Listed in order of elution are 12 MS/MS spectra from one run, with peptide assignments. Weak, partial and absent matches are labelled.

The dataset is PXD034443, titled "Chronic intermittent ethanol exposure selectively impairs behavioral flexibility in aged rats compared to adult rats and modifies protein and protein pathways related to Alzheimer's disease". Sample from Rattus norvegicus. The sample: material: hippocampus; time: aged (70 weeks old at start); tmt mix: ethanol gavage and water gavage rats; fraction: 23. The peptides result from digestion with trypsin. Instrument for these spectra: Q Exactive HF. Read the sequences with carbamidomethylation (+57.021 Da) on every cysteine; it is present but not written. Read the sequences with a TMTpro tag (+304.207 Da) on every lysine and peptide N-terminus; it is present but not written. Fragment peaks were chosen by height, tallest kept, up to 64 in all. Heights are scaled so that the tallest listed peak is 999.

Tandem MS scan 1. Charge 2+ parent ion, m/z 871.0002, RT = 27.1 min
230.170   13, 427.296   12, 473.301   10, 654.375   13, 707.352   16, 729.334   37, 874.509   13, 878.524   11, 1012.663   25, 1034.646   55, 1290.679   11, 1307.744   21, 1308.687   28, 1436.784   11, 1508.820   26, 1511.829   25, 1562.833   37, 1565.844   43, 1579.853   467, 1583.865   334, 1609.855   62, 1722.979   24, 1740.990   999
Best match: EASDKEK with a sodium ion in place of a proton (+21.982 Da) (unlocalised)
Certainty: possible, 40%
Alternative assignments: none close
Ion assignments: 654.38 y6^2; 729.33 b4; 1012.66 y3; 1290.68 b6; 1307.74 y6; 1740.99 parent

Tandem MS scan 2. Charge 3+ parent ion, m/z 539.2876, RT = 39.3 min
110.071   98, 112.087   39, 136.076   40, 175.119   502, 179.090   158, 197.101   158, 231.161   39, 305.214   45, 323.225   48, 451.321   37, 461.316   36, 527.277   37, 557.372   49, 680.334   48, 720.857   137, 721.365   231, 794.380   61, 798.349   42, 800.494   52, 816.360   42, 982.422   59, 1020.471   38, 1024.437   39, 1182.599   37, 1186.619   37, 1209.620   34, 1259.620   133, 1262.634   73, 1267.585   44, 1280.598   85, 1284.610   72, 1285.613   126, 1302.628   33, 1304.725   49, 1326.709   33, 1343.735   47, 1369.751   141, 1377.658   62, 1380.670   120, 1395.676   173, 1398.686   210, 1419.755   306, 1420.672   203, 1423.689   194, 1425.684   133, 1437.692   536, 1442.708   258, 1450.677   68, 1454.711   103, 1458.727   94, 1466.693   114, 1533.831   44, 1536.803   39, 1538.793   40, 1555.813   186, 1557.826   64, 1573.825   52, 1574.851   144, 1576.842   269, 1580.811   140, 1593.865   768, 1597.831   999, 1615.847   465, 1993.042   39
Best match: none found

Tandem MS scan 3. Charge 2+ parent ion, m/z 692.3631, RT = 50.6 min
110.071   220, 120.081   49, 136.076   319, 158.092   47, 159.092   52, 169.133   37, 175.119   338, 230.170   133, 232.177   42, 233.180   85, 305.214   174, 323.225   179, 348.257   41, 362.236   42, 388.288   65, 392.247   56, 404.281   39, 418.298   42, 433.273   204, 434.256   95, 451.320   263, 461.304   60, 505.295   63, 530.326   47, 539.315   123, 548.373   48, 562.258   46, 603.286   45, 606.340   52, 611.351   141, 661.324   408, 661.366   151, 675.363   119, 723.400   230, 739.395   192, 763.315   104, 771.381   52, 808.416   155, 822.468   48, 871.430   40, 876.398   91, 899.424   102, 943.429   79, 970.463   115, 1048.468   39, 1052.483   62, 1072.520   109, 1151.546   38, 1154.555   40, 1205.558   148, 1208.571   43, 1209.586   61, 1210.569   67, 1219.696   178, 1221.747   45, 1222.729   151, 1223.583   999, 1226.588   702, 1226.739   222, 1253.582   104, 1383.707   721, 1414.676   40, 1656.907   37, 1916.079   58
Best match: GVFDVSNADR
Certainty: likely, 80%
Alternative assignments: none close
Ion assignments: 120.08 imm F; 158.09 y1-NH3; 175.12 y1; 305.21 whole tag; 362.24 b1; 461.30 b2; 562.26 y5; 661.32 y6; 723.40 b4; 822.47 b5

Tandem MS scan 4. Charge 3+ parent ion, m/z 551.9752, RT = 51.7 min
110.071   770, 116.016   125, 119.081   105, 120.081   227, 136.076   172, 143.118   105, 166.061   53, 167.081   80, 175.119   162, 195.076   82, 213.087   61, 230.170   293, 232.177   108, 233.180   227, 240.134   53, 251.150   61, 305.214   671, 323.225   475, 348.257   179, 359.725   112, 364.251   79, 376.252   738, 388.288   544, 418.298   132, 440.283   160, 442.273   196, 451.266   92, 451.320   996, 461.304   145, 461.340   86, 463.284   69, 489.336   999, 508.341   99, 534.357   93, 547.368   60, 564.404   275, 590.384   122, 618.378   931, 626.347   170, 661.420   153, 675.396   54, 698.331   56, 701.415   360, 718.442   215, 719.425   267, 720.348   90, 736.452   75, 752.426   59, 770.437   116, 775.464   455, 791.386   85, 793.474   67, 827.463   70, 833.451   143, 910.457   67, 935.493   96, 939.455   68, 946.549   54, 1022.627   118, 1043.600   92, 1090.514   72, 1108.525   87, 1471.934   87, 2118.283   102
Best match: unidentified

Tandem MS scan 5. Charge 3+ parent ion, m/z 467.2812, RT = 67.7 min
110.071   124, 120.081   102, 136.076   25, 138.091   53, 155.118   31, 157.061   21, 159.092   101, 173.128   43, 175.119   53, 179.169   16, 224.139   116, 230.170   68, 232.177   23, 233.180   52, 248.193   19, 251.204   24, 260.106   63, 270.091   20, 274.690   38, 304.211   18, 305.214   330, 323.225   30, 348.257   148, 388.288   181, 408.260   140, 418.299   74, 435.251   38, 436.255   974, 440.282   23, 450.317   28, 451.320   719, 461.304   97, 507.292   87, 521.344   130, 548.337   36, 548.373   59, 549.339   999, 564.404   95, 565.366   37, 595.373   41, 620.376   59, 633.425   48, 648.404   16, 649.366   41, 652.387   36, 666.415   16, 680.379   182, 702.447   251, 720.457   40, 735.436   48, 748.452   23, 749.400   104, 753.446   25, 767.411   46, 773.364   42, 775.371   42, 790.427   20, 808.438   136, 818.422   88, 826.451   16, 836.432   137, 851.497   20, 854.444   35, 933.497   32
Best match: MLMSS(-h2o)IK
Certainty: probable, 90%
Alternative assignments: none close
Ion assignments: 157.06 int(SS(-h2o)); 305.21 whole tag; 408.26 a1; 436.26 b1; 451.32 y1; 521.34 a2; 549.34 b2; 564.40 y2; 633.43 y3; 652.39 a3; 680.38 b3; 702.45 y4-H2O; 720.46 y4; 749.40 b4-H2O; 767.41 b4; 808.44 a5; 818.42 b5-H2O; 836.43 b5; 851.50 y5

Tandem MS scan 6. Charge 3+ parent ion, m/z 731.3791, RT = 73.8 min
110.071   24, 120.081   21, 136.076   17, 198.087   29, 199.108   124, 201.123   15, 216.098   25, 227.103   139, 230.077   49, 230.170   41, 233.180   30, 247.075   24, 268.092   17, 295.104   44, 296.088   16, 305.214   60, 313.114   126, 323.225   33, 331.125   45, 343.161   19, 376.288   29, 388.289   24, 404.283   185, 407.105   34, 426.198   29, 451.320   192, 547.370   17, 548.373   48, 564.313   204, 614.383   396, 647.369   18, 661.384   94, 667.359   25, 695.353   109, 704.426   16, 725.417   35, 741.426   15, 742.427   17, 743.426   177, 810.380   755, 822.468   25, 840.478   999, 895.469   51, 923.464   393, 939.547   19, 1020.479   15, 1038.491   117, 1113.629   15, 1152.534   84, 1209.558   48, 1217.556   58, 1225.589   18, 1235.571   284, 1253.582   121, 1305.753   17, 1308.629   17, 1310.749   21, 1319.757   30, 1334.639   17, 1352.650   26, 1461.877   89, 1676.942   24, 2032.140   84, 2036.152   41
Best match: VCMDLN(deam)NTVPEYK
Certainty: probable, 95%
Alternative assignments: none close
Ion assignments: 136.08 imm Y; 198.09 int(NT-H2O); 199.11 int(PE-CO); 201.12 int(TV); 216.10 int(NT); 227.10 int(PE); 230.08 int(N(deam)N); 247.08 int(MD); 305.21 whole tag; 313.11 int(N(deam)NT-H2O); 331.13 int(N(deam)NT); 343.16 int(LN(deam)N); 376.29 a1; 404.28 b1; 407.11 int(CMD); 451.32 y1; 564.31 b2; 614.38 y2; 667.36 a3; 695.35 b3; 725.42 y3-H2O; 743.43 y3; 810.38 b4; 822.47 y4-H2O; 840.48 y4; 895.47 a5; 923.46 b5; 939.55 y5; 1020.48 b6-H2O; 1038.49 b6; 1152.53 b7; 1225.59 a8; 1235.57 b8-H2O; 1253.58 b8; 1334.64 b9-H2O; 1352.65 b9

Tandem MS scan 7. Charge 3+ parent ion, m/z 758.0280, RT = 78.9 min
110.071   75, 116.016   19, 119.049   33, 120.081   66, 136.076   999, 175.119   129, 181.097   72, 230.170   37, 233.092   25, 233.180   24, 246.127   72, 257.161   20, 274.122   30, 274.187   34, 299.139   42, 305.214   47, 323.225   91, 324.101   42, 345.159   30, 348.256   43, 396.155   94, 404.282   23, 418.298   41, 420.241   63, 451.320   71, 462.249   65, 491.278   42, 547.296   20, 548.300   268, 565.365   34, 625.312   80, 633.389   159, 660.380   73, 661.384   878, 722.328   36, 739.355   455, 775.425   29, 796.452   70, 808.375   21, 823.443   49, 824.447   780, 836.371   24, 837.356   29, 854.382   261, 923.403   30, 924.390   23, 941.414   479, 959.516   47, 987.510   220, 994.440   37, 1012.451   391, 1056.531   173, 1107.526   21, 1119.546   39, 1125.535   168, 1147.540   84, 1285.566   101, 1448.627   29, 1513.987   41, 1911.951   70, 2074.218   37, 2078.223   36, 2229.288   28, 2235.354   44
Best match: DAGIYYCLASN(deam)NYGMVR
Certainty: confident, 99%
Alternative assignments: none close
Ion assignments: 136.08 imm Y; 175.12 y1; 246.13 int(CL-CO); 257.16 y2-NH3; 274.12 int(CL); 274.19 y2; 305.21 whole tag; 324.10 int(YC); 345.16 int(CLA); 420.24 b1; 462.25 y4; 491.28 b2; 548.30 b3; 625.31 y5; 633.39 a4; 661.38 b4; 722.33 y6-NH3; 739.36 y6; 796.45 a5; 824.45 b5; 837.36 y7-NH3; 854.38 y7; 923.40 y8-H2O; 924.39 y8-NH3; 941.41 y8; 959.52 a6; 987.51 b6; 994.44 y9-H2O; 1012.45 y9; 1107.53 y10-H2O; 1119.55 a7; 1125.54 y10; 1147.54 b7; 1285.57 y11; 1448.63 y12

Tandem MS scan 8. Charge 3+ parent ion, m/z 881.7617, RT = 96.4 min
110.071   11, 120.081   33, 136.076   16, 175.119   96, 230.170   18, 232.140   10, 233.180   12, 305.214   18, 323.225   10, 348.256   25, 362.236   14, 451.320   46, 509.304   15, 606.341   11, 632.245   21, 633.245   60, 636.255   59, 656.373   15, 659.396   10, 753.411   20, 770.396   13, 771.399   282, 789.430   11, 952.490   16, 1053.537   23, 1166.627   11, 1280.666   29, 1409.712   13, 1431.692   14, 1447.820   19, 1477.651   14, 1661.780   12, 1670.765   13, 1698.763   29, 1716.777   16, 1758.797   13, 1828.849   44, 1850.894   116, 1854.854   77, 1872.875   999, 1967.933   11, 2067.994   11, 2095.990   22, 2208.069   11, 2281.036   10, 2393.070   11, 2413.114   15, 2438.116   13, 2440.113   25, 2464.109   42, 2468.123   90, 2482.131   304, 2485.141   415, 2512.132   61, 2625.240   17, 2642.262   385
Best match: GFFDPNTEENLTYLQLMER with a sodium ion in place of a proton (+21.982 Da) (unlocalised)
Certainty: probable, 90%
Alternative assignments: none close
Ion assignments: 120.08 imm F; 136.08 imm Y; 175.12 y1; 305.21 whole tag; 362.24 b1; 509.30 b2; 656.37 b3; 771.40 b4; 789.43 y6; 952.49 y7; 1053.54 y8; 1166.63 y9; 1280.67 y10; 1409.71 y11; 1477.65 b10; 1661.78 y13; 1758.80 y14-NH3; 1854.85 b13; 1872.88 y15; 1967.93 b14; 2067.99 a15; 2095.99 b15

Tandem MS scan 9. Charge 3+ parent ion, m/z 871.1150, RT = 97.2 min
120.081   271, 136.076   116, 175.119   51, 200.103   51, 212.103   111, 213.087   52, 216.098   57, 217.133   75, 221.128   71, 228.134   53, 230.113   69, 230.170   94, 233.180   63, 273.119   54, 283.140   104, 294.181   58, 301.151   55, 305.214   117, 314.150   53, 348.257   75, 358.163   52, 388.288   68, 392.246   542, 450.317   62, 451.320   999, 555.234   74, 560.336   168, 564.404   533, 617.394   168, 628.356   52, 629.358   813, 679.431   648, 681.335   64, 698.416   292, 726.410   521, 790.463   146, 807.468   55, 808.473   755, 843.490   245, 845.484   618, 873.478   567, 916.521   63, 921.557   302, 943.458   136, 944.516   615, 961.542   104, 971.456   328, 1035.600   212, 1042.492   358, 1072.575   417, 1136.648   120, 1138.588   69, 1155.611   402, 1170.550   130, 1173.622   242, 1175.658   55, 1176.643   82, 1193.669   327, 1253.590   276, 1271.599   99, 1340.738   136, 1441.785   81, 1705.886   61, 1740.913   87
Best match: SPAS(ph)PFAQTFGTNLEDIK
Certainty: confident, 98%
Alternative assignments: none close
Ion assignments: 120.08 imm F; 200.10 int(AQ); 212.10 int(QT-H2O); 216.10 int(TN); 228.13 int(NL); 230.11 int(QT); 273.12 int(GTN); 283.14 int(AQT-H2O); 301.15 int(AQT); 305.21 whole tag; 358.16 int(LED); 392.25 b1; 451.32 y1; 560.34 b3; 564.40 y2; 629.36 b4-H3PO4; 679.43 y3; 726.41 b5-H3PO4; 790.46 y4-H2O; 808.47 y4; 873.48 b6-H3PO4; 921.56 y5; 943.46 a6; 944.52 b7-H3PO4; 971.46 b6; 1035.60 y6; 1042.49 b7; 1072.58 b8-H3PO4; 1136.65 y7; 1170.55 b8; 1173.62 b9-H3PO4; 1175.66 y8-H2O; 1176.64 y8-NH3; 1193.67 y8; 1253.59 b9-H2O; 1271.60 b9; 1340.74 y9; 1441.79 y10; 1705.89 b14-H3PO4

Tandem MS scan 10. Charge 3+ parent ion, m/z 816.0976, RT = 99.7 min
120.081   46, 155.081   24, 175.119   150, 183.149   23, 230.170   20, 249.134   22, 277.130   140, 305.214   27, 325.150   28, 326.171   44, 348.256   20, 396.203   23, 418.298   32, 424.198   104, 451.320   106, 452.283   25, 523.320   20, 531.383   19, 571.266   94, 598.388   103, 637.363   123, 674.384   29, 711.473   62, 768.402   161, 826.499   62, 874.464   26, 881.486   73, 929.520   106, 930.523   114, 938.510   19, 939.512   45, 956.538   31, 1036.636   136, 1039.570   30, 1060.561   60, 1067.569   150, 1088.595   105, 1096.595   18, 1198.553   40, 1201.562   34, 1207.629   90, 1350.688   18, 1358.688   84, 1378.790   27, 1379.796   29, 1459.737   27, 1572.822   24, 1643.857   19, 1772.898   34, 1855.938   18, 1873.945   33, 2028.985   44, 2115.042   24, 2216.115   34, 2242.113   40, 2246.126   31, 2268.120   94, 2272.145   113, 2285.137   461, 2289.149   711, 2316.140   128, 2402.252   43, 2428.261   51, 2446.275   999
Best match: ILQQGTEFDTLAETVLADR, carrying a sodium ion in place of a proton (+21.982 Da) at an undetermined site
Certainty: probable, 90%
Alternative assignments: none close
Ion assignments: 120.08 imm F; 175.12 y1; 305.21 whole tag; 418.30 b1; 531.38 b2; 674.38 y6; 874.46 y8; 1088.60 y10; 1096.60 b7; 1350.69 y12; 1358.69 b9; 1459.74 b10; 1572.82 b11; 1643.86 b12; 1772.90 b13; 1855.94 b14-H2O; 1873.95 b14; 2028.99 y18; 2272.15 b18; 2446.28 parent

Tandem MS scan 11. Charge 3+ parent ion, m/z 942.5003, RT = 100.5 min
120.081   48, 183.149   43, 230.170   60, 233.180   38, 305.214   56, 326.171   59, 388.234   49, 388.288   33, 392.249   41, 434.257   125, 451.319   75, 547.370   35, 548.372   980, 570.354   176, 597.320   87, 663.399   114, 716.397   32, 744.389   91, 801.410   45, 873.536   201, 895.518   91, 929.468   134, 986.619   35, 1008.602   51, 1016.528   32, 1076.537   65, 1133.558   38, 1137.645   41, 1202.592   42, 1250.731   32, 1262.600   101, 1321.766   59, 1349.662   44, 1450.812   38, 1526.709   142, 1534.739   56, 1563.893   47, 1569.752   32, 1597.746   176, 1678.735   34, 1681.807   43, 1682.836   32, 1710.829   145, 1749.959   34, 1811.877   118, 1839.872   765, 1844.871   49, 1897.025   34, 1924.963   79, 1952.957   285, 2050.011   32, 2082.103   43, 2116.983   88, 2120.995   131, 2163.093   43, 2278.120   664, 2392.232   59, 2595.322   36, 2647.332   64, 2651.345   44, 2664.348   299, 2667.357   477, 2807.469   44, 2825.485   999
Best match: EYFGQFGEIEAIELPIDPK, carrying a sodium ion in place of a proton (+21.982 Da) at an undetermined site
Certainty: probable, 90%
Alternative assignments: none close
Ion assignments: 120.08 imm F; 305.21 whole tag; 326.17 int(PID); 434.26 b1; 451.32 y1; 548.37 y2; 597.32 b2; 663.40 y3; 716.40 a3; 744.39 b3; 801.41 b4; 873.54 y5; 929.47 b5; 986.62 y6; 1076.54 b6; 1133.56 b7; 1137.65 y7; 1250.73 y8; 1262.60 b8; 1321.77 y9; 1450.81 y10; 1563.89 y11; 1749.96 y13; 1811.88 a13; 1839.87 b13; 1897.03 y14; 1924.96 a14; 1952.96 b14; 2050.01 b15; 2082.10 y16; 2163.09 b16; 2278.12 b17; 2392.23 y18; 2825.49 parent

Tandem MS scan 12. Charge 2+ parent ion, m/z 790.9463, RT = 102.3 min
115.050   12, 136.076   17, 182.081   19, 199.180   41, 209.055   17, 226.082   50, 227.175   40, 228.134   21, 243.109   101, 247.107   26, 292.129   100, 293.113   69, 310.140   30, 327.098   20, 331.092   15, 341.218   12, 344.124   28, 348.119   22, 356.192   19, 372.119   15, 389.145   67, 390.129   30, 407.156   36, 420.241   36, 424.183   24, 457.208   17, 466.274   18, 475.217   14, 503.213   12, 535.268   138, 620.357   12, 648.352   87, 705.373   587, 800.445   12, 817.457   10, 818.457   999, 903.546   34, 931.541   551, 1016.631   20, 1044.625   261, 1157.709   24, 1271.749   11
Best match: DDIGIILINQY
Certainty: confident, 99%
Alternative assignments: none close
Ion assignments: 136.08 imm Y; 182.08 y1; 199.18 int(II-CO); 227.18 int(II); 228.13 int(IN); 243.11 int(NQ); 292.13 y2-H2O; 293.11 y2-NH3; 310.14 y2; 341.22 int(LIN); 356.19 int(INQ); 407.16 y3-NH3; 420.24 b1; 424.18 y3; 535.27 b2; 620.36 a3; 648.35 b3; 705.37 b4; 800.45 b5-H2O; 818.46 b5; 903.55 a6; 931.54 b6; 1016.63 a7; 1044.63 b7; 1157.71 b8; 1271.75 b9